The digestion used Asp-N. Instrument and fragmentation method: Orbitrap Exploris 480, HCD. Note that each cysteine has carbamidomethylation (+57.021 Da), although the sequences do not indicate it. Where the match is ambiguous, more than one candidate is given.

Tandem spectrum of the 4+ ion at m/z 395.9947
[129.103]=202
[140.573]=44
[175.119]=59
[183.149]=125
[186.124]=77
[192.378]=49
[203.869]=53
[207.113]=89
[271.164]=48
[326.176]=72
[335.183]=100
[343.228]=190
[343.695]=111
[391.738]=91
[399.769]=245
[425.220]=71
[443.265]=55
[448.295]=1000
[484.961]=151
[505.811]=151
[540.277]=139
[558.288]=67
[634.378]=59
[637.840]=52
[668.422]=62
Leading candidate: KGKEKDPLAALRVR
Reliability: 99%
Modifications: none
Calculated mass: 1579.9522 Da
Explained intensity: 70%
Cleavage: one end was not made by the enzyme
Order taken from the database: A9-V13
Interpreted peaks: 175.12 = y1, 343.23 = y6 2+, 399.77 = y7 2+, 448.30 = y8 2+, 505.81 = y9 2+, 634.38 = y11 2+, 484.96 = y13 3+, 186.12 = b2, 443.27 = b4, 343.70 = b6 2+, 668.42 = y6-NH3, 335.18 = b6-NH3 2+, 391.74 = precursor-NH3 4+